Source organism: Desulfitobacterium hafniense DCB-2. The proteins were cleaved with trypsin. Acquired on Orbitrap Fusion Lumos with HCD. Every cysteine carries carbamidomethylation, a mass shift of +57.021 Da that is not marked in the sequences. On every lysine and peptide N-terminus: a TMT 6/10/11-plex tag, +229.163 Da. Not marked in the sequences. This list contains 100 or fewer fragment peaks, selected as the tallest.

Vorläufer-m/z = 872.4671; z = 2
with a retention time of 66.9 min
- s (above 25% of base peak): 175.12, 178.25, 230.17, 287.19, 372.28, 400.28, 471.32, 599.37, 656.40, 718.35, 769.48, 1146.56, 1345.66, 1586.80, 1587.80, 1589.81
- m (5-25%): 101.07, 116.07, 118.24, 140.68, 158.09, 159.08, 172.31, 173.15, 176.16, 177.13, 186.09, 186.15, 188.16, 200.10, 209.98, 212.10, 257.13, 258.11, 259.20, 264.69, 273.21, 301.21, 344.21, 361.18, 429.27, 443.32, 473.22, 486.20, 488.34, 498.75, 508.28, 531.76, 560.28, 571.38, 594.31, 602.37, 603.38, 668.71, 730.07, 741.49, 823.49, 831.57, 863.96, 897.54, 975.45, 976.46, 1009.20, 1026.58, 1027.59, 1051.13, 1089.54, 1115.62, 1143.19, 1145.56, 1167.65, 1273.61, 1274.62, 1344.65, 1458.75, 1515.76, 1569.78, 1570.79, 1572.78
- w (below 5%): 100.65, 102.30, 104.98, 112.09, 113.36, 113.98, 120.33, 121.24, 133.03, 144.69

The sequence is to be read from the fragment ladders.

Precursor: m/z 872.4671; charge: 2+; neutral mass: 1742.920 Da.

Reading the y ions from the C-terminus, with water plus a proton (19.018) as the start:
y1 175.12: +156.10 = R
y 361.18: +186.06 = perhaps W, or A + D, or E + G (order unknown)
y 560.28: +199.10 = perhaps A + Q (order unknown)
y 718.35: +158.07 = perhaps A + S, or G + T (order unknown)
y 975.45: +257.10 = perhaps A + W, or C(+57.02) + P, or E + Q (order unknown)
y 1145.56: +170.11 = perhaps A + V, or G + L/I (order unknown)
y 1273.61: +128.05 = Q
y 1344.65: +71.04 = A
Taking the last y ion from MH+ leaves 399.28 = perhaps A + V, or G + L/I, after taking off the terminal +229.16 (order unknown)

The b-ion series, read from the N-terminus, with a start of 1.007 (one proton):
b1 287.19: +286.18 = G with the terminal +229.16
b2 400.28: +113.09 = L/I
b3 471.32: +71.04 = A
b4 599.37: +128.05 = Q
b5 656.40: +57.03 = G
b6 769.48: +113.08 = L/I
b7 897.54: +128.06 = Q
b8 1026.58: +129.04 = E

What the steps support is GLAQGLQE(158.07 Da)(199.10 Da)(186.06 Da)R; they leave the rest open. L stands for leucine or isoleucine, which have the same mass.

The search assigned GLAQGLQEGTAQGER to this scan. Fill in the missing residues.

158.07 Da is GT, whose residues add up to 158.069.
199.10 Da is AQ, whose residues add up to 199.096.
186.06 Da is GE, whose residues add up to 186.064.
Peptide mass: 1742.911 Da (calculated).

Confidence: 99%
Peaks accounted for: 230.17 cleaved tag, 287.19 b1, 400.28 b2, 372.28 a2, 175.12 y1, 656.40 b5, 471.32 b3, 769.48 b6, 718.35 y7, 599.37 b4, 259.20 a1, 443.32 a3, 897.54 b7, 560.28 y5, 361.18 y3, 1274.62 y12 M+1, 863.96 precursor-NH3(2+), 1273.61 y12, 741.49 a6, 158.09 y1-NH3, 571.38 a4, 976.46 y9 M+1, 1344.65 y13, 200.10 internal-AQ, 159.08 internal-GT, 1145.56 y11, 975.45 y9, 257.13 internal-AQG, 1026.58 b8, 258.11 internal-QE, 186.09 internal-QG, 101.07 imm(Q), 112.09 imm(R-NH3)